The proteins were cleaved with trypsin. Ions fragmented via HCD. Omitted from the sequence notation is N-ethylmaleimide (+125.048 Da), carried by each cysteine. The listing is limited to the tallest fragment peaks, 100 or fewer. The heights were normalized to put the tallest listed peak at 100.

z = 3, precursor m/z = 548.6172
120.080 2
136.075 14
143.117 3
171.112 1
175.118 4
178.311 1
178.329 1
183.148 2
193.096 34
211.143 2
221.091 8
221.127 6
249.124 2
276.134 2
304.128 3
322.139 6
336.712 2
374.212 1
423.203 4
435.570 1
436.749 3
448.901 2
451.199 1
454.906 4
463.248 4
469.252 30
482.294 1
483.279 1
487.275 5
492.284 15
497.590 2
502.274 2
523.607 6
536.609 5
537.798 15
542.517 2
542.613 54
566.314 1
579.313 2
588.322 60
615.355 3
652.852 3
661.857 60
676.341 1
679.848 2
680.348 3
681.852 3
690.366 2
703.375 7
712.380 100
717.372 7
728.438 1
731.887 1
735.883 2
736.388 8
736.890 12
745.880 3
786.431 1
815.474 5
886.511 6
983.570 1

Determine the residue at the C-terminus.
Arginine [R].

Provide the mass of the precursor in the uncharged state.
The value is 1642.830 Da, the product of (m/z − 1.00728) and 3.

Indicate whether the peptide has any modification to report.
The answer is no.

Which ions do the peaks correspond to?
712.38 = y12(2+), 588.32 = y10(2+), 661.86 = y11(2+), 542.61 = p-18(3+), 193.10 = a2, 537.80 = y9(2+), 136.08 = imm. Y, 221.09 = b2, 703.38 = y12-18(2+), 221.13 = int. TF-28, 322.14 = b3, 487.28 = y8(2+), 175.12 = y1, 652.85 = y11-18(2+), 304.13 = b3-18, 436.75 = y7(2+), 249.12 = int. TF, 120.08 = imm. F, 579.31 = y10-18(2+), 336.71 = y5(2+), 451.20 = b4-18

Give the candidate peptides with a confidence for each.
{"GYTFTTTAEREIVR": "99%"}
Probable second peptide in the scan: LPASLLQAQR (2+), giving 211.14 = b2, 374.21 = y3, 482.29 = b5, 502.27 = y4, 615.36 = y5, 728.44 = y6, 815.47 = y7, 886.51 = y8